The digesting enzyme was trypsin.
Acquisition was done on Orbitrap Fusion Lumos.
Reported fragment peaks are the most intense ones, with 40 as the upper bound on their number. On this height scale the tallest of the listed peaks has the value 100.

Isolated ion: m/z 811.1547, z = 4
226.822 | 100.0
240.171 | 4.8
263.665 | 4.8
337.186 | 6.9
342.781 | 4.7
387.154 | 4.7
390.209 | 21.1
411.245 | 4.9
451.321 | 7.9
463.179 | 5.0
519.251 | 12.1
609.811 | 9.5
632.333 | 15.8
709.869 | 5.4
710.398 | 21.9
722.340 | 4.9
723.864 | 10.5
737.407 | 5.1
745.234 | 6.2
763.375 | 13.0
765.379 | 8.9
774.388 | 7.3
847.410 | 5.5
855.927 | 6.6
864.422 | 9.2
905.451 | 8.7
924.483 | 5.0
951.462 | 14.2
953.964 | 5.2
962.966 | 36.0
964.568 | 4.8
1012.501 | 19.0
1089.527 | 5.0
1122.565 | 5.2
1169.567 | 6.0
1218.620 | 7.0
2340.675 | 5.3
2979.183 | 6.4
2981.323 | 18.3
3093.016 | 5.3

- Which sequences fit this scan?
  1. [+304.2071]-EIYPNGTETHTYVDVPGLSTMLEGASR | high

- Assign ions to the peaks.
  390.209,y(4)
519.251,y(5)
609.811,y(12)^2
632.333,y(6)
710.398,b(3)
723.864,b(10)^2
763.375,y(7)
765.379,b(11)-18^2
774.388,b(11)^2
855.927,b(12)^2
864.422,y(8)
905.451,b(13)^2
951.462,y(9)
953.964,b(14)-18^2
962.966,b(14)^2
1012.501,b(15)^2
1089.527,b(17)^2
1218.620,y(12)